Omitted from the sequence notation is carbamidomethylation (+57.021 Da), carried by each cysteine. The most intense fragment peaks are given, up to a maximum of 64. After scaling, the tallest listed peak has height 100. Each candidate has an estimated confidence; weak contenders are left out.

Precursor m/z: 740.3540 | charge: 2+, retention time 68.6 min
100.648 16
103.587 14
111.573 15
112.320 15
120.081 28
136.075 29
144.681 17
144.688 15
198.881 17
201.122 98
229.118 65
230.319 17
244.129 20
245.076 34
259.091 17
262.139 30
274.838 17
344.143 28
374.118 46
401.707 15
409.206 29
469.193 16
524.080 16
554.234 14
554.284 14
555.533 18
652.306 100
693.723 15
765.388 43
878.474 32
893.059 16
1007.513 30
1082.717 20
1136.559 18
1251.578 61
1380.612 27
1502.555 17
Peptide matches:
1. VEDEELIGWFDK | 0.99
PTMs: none | Formula: C68H98N14O23 | Calculated mass: 1478.6929 Da | Mass error: +0.4 ppm | Neutral mass: 1478.693 Da
Assignments:
  262.139 y2
  409.206 y3
  652.306 y5
  765.388 y6
  878.474 y7
  1007.513 y8
  1136.559 y9
  1251.578 y10
  1380.612 y11
  229.118 b2
  344.143 b3
  244.129 y2-H2O
  201.122 a2
  245.076 int ED
  259.091 int EE
  374.118 int EDE
  120.081 imm. F

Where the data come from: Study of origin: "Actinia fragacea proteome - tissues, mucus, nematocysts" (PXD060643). The sample derives from Actinia fragacea. Sample conditions: extract: SDT buffer protein extract, trypsin digest. Protease used: trypsin. The instrument in this experiment was Q Exactive HF.